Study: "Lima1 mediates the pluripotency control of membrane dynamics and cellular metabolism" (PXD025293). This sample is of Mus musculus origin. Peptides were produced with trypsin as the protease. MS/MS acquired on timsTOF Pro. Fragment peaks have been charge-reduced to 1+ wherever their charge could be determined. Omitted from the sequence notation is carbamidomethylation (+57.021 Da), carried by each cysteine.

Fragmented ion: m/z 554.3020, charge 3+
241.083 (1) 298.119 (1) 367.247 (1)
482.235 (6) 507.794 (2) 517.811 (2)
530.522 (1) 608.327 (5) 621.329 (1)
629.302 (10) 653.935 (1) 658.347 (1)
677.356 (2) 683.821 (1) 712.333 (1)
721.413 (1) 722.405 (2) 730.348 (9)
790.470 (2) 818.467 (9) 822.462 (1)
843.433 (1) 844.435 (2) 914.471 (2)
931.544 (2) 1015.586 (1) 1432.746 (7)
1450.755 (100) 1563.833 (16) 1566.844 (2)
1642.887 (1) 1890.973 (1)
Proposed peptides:
1) PLPRPWALTFSYGR, 99%
PTMs: none | Formula: C80H117N21O18 | Error: -2.6 ppm | Matched intensity: 90% | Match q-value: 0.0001 | From protein: Fructose-bisphosphate aldolase C (Aldoc, P05063) | Residues: 291-304 | Precursor neutral mass: 1659.884 Da | Cleavage: one end was not made by the enzyme
Fragment ions: 482.235 [y4], 629.302 [y5], 730.348 [y6], 843.433 [y7], 914.471 [y8], 677.356 [y11++], 1450.755 [y12], 1563.833 [y13], 818.467 [b7], 931.544 [b8], 712.333 [y6-H2O], 1432.746 [y12-H2O], 507.794 [b9-H2O++], 790.470 [a7], 367.247 [int(LPR)], 608.327 [int(PRPWA)], 721.413 [int(PRPWAL)], 844.435 [y7 isotope]